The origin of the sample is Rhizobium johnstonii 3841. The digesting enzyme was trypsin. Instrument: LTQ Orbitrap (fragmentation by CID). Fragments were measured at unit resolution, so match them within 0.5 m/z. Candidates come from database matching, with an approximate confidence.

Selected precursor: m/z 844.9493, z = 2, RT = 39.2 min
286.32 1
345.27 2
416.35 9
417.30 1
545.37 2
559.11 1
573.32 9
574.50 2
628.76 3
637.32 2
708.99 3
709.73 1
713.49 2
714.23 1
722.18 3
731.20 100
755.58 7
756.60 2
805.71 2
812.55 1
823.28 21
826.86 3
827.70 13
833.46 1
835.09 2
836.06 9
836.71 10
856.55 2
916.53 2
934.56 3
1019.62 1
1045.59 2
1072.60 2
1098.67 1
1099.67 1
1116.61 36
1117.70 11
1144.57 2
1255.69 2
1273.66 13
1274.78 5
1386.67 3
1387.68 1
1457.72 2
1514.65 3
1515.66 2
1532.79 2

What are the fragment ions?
{"y4": 416.35, "y7 +PLE": 755.58, "y8 +T": 856.55, "y10 +PY": 1116.61, "y13++ +GMR": 731.20, "b5": 573.32, "b7 +PY": 833.46, "b8 +T": 934.56, "b10 +PL": 1144.57, "b11 +E": 1273.66, "y10-H2O": 1098.67, "b8-H2O": 916.53, "prec-H2O++": 836.06, "prec-NH3++": 836.71, "b5 isotope": 574.50, "y7 isotope": 756.60, "y10 isotope": 1117.70, "b11 isotope": 1274.78}

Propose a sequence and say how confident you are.
VEGMRPYTPLELAGR (0.99)